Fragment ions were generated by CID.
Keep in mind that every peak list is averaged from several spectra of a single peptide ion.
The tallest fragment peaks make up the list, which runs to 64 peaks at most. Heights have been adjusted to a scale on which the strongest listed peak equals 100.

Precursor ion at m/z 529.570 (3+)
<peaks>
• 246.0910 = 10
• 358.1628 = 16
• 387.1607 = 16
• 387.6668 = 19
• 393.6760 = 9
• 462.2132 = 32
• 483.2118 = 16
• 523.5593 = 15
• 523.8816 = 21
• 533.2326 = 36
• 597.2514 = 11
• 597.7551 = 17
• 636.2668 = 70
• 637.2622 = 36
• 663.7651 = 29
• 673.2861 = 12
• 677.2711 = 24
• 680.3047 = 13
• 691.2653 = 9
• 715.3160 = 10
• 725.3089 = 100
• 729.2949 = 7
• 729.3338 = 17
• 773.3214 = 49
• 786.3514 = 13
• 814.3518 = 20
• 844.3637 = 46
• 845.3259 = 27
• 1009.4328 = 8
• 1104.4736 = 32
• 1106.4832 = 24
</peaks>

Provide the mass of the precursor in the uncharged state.
M = (m/z − 1.00728) × 3 = 1585.688 Da.

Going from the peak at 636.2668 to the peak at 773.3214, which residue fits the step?
The observed gap, 137.0546, agrees with the residue mass of histidine (H), 137.0589.

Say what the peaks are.
636.27 = y5, 773.32 = y6, 387.16 = y6^2, 844.36 = y7, 1104.47 = y9, 725.31 = y12^2, 483.21 = b4, 814.35 = b7, 533.23 = b9^2, 597.25 = b10^2, 677.27 = b11^2, 786.35 = a7, 523.56 = p-H2O^3, 523.88 = p-NH3^3, 637.26 = y5 13C

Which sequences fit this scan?
HGC[+57.0215]KPYAHNQC[+57.0215]SK [99%]

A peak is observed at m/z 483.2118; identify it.
m/z 483.2118 is identified as b4, representing the first 4 residues (HGCK), charge 1+.

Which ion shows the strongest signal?
m/z: 725.3089 | Ion: y12^2 | Description: the last 12 residues (GCKPYAHNQCSK), charge 2+

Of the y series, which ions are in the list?
y5, y6, y7, y9 and y12.